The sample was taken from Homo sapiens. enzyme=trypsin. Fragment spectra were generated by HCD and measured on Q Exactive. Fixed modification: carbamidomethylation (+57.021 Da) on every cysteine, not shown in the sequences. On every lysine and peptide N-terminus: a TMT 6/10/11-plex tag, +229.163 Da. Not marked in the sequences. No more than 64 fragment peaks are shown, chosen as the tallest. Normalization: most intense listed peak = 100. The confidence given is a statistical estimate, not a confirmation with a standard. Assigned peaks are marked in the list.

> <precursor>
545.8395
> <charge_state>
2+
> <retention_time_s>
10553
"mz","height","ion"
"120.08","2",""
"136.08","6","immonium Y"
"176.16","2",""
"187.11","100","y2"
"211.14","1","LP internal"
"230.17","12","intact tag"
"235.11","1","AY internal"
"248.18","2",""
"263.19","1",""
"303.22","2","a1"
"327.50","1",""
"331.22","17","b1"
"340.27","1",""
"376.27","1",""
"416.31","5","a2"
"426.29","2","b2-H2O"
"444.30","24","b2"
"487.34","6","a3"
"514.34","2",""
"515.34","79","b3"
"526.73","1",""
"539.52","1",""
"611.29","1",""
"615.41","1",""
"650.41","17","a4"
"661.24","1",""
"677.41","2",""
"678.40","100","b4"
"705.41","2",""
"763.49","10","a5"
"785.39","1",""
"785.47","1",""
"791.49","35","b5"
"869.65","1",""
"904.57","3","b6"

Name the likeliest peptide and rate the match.
TLAYLLPA, 99%

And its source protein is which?
Probable ATP-dependent RNA helicase DDX17 (DDX17, Q92841), residues 222 to 229.

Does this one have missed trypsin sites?
None.